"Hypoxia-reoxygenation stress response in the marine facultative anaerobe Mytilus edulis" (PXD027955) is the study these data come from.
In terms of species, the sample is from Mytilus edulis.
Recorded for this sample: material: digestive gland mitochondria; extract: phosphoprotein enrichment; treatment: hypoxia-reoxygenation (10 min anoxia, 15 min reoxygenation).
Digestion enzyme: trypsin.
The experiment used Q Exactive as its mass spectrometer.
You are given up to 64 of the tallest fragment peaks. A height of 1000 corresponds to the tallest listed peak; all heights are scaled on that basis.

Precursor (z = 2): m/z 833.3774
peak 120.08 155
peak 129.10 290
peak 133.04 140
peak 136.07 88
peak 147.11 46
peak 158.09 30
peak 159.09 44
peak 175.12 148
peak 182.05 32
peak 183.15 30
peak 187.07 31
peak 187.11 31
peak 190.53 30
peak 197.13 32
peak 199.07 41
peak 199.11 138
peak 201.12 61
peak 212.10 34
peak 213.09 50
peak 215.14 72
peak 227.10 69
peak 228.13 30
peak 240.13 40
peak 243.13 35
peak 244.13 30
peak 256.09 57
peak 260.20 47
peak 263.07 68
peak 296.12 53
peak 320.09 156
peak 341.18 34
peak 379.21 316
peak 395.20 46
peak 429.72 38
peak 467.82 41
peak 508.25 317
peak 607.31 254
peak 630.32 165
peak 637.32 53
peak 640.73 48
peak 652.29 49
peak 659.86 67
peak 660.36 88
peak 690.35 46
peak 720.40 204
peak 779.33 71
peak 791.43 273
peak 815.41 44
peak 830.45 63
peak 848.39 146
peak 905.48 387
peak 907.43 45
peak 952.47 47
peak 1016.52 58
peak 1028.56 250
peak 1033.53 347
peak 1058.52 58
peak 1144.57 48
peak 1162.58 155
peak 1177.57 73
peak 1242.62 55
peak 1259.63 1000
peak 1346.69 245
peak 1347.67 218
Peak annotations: {"y1 +R": 175.12, "y3 +GF": 379.21, "y4 +E": 508.25, "y5 +V": 607.31, "y6 +L": 720.40, "y7 +A": 791.43, "y8 +N": 905.48, "y9 +Q": 1033.53, "y10 +E": 1162.58, "y11 +P": 1259.63, "y11^2+": 630.32, "b3 +GDM[Oxidation]": 320.09, "y1-NH3": 158.09, "y10-H2O": 1144.57, "b3-CH4SO": 256.09, "internal EG": 187.07, "internal PE-CO": 199.11, "internal PE": 227.10, "internal DM[Oxidation]": 263.07, "immonium F": 120.08}
Putative peptide: GDM[Oxidation]SPEQNALVEGFR (0.99)
Bond coverage: 11 of 14
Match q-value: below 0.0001
Organism: Mytilus edulis
Order taken from the database: G1-M3, G13-F14